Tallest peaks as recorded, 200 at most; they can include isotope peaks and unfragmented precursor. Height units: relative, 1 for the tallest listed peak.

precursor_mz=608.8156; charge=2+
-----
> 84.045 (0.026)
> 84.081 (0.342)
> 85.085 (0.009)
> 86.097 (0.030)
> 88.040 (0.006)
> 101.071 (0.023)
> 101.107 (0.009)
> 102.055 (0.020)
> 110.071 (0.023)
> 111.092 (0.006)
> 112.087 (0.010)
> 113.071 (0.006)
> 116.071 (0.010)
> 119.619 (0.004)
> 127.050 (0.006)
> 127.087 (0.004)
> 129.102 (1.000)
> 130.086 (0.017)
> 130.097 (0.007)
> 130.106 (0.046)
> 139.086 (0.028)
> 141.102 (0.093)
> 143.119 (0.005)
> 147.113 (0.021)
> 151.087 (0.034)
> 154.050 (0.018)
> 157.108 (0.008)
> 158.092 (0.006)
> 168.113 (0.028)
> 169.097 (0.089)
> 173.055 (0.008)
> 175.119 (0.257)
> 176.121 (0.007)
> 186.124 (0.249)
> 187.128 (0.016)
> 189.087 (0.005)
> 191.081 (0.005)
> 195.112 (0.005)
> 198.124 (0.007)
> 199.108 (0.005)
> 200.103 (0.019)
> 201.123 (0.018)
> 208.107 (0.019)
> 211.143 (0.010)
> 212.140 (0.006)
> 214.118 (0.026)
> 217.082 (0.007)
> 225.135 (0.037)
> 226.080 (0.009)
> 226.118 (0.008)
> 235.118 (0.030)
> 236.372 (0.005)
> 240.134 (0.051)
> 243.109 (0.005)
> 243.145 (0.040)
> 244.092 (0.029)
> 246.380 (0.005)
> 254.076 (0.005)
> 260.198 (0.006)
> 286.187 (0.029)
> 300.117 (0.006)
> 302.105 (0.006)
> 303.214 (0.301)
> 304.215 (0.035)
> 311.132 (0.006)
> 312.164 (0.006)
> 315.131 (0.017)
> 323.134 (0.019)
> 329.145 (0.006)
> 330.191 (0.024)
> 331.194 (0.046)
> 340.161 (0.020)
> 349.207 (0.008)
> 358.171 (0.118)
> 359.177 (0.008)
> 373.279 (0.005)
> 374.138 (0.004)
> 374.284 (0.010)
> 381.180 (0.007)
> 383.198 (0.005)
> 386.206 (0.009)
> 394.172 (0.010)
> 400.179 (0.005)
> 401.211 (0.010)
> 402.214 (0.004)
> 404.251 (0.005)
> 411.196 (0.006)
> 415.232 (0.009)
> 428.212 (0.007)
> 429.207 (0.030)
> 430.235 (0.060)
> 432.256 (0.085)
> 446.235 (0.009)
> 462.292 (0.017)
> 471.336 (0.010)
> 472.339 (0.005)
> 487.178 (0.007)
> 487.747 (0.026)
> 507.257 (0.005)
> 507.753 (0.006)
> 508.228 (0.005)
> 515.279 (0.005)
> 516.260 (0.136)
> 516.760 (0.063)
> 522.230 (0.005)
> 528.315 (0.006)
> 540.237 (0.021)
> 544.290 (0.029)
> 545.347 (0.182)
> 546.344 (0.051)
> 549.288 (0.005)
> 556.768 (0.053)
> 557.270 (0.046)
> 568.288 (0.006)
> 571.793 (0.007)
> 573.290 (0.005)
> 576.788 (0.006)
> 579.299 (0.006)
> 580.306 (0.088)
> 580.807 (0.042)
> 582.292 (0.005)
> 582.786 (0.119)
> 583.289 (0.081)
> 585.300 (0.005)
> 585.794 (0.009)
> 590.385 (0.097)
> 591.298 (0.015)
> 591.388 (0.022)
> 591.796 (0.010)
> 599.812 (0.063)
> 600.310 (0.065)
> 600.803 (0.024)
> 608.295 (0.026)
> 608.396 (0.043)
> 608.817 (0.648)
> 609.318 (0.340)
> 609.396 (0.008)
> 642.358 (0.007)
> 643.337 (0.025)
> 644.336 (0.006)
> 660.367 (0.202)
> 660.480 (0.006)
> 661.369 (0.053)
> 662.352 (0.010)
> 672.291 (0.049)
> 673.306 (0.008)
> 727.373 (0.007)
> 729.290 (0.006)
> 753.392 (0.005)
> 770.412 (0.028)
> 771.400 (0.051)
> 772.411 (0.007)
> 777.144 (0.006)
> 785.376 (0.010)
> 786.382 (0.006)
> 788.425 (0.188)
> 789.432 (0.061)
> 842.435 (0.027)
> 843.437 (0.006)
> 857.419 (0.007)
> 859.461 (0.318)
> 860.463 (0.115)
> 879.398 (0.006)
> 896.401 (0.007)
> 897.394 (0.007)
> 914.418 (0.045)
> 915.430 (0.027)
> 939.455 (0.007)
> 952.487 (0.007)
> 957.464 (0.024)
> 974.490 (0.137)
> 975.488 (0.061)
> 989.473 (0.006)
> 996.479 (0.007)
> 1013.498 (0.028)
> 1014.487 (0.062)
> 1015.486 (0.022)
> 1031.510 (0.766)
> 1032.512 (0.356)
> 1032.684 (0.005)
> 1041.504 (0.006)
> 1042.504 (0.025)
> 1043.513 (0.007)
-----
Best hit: GKGDAQDIEKR
Assignment confidence: 99%
Theoretical neutral mass: 1215.6208 Da
Intensity explained: 69%
Cleavages seen: 10 of 10
Order not fixed by the main ion series: none
Ion assignments:
imm. E-H2O 84.045
imm. K-NH3 84.081
imm. K-NH3 isotope 85.085
imm. L/I 86.097
imm. D 88.040
imm. Q 101.071
imm. K 101.107
imm. E 102.055
imm. R-NH3 112.087
y1-H2O+ 157.108
y1-NH3+ 158.092
b2-H2O+ 168.113
b2-NH3+ 169.097
GD internal 173.055
y1+ 175.119
y1+ isotope 176.121
b2+ 186.124
b2+ isotope 187.128
AQ internal 200.103
b3-H2O+ 225.135
b3-NH3+ 226.118
b3+ 243.145
QD internal 244.092
y2-NH3+ 286.187
y2+ 303.214
y2+ isotope 304.215
DAQ internal 315.131
b4-H2O+ 340.161
b4+ 358.171
b4+ isotope 359.177
y6-NH3++ 386.206
a5+ 401.211
a5+ isotope 402.214
b5-H2O+ 411.196
y3-NH3+ 415.232
AQDI internal 428.212
b5+ 429.207
y7++ 430.235
y3+ 432.256
y8++ 487.747
y9-H2O++ 507.257
y9++ 516.260
y9++ isotope 516.760
y4-NH3+ 528.315
b6-NH3+ 540.237
y10-NH3++ 571.793
y10++ 580.306
y10++ isotope 580.807
precursor-H2O++ 599.812
precursor-NH3++ 600.310
precursor++ 608.817
precursor++ isotope 609.318
y5-H2O+ 642.358
y5-NH3+ 643.337
y5-NH3+ isotope 644.336
y5+ 660.367
y5+ isotope 661.369
b7+ 672.291
y6-H2O+ 770.412
y6-NH3+ 771.400
b8+ 785.376
b8+ isotope 786.382
y6+ 788.425
y6+ isotope 789.432
y7-NH3+ 842.435
y7-NH3+ isotope 843.437
y7+ 859.461
y7+ isotope 860.463
b9-H2O+ 896.401
b9+ 914.418
b9+ isotope 915.430
y8-NH3+ 957.464
y8+ 974.490
y8+ isotope 975.488
y9-H2O+ 1013.498
y9-NH3+ 1014.487
y9-NH3+ isotope 1015.486
y9+ 1031.510
y9+ isotope 1032.512

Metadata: The sample was obtained from Mytilus edulis. The sample: material: digestive gland mitochondria; extract: phosphoprotein enrichment; treatment: hypoxia-reoxygenation (10 min anoxia, 15 min reoxygenation). Peptides were produced with trypsin as the protease. Instrument: Q Exactive.